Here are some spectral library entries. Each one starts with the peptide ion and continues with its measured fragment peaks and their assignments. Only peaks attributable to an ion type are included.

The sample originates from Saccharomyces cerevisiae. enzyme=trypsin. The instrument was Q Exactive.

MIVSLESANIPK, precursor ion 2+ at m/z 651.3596
102.06	7	Imm-E
104.05	14	Imm-M
129.10	41	y1-H2O
130.09	7	y1-NH3
147.11	26	y1
173.13	6	internal SL-CO
183.11	6	internal SL-H2O
187.11	15	internal VS
200.14	6	internal NI-CO
201.12	17	internal SL
215.14	7	internal LE-CO
217.14	100	a2
226.15	7	y2-H2O
228.13	7	internal NI
243.13	6	internal LE
244.16	52	y2
245.13	50	b2
629.36	7	y6
758.40	23	y7
958.51	31	y9
1057.59	25	y10
Certainty: almost certain, 99%

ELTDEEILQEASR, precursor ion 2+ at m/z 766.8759
175.12	12	y1
215.14	60	a2
217.08	12	internal TD
225.12	28	b2-H2O
243.13	19	b2
262.15	11	y2
326.17	25	b3-H2O
333.19	25	y3
346.12	12	internal TDE
374.12	10	internal DEE
441.20	10	b4-H2O
462.23	13	y4
475.17	10	internal TDEE
570.24	12	b5-H2O
590.29	52	y5
699.28	10	b6-H2O
703.37	100	y6
945.50	53	y8
1074.53	33	y9
1290.62	56	y11
Certainty: almost certain, 99%

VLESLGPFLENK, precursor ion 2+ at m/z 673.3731
120.08	53	Imm-F
129.10	25	y1-H2O
147.11	13	y1
185.16	100	a2
213.16	61	b2
215.14	26	internal LE-CO
243.13	23	internal LE
261.16	18	y2
342.20	12	b3
372.19	14	y3-H2O
390.20	13	y3
411.22	13	b4-H2O
429.23	7	b4
487.26	6	internal PFLE
503.28	13	y4
747.40	25	y6
804.42	51	y7
917.51	12	y8
987.50	7	y9-NH3
1004.53	35	y9
1133.58	35	y10
Certainty: almost certain, 99%

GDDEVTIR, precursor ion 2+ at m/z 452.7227
72.08	100	Imm-V
84.04	7	Imm-E-H2O
86.10	47	Imm-L/I
88.04	4	Imm-D
102.05	6	Imm-E
173.06	9	b2
175.12	24	y1
217.08	7	internal DE-CO
245.08	12	internal DE
288.20	5	y2
389.25	19	y3
488.32	17	y4
617.36	8	y5
732.39	8	y6
Certainty: almost certain, 99%